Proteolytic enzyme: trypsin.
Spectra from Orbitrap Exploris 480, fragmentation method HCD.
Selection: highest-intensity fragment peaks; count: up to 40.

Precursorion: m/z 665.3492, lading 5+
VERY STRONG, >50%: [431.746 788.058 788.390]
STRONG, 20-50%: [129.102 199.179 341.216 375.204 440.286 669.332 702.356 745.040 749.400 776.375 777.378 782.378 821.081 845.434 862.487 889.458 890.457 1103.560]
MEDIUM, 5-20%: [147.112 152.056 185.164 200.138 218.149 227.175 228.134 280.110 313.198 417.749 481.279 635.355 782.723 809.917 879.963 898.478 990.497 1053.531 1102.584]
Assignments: {"129.102": "a(2)", "147.112": "y(1)", "200.138": "y(2)-H2O", "218.149": "y(2)", "228.134": "internal NL", "313.198": "b(3)", "375.204": "b(7)^2", "431.746": "b(8)^2", "481.279": "b(9)^2", "635.355": "b(6)", "669.332": "y(18)^3", "702.356": "y(19)^3", "745.040": "y(20)^3", "749.400": "b(7)", "788.058": "y(21)^3", "788.390": "y(21)^3 M+1", "821.081": "y(22)^3", "862.487": "b(8)"}
Call: GVRPPQNLVEQVASRPYDVLNSAEAREEAK - fairly confident, 90%
Modifications: none; Elemental formula: C142H232N44O48; Intensity explained: 53%; Bond coverage: 10 of 29; From protein: DUF1015 domain-containing protein (DWX27_20805, A0A412NXN6); Protein's organism: Bacteroides intestinalis; Order taken from the database: G1-R3, P4-Q6, A13-E28
Likely interfering peptide: IINVLGSDGKLAE/2 at m/z 664.88, with b(2) 227.175, b(3) 341.216, b(4) 440.286, y(8) 776.375, y(9) 889.458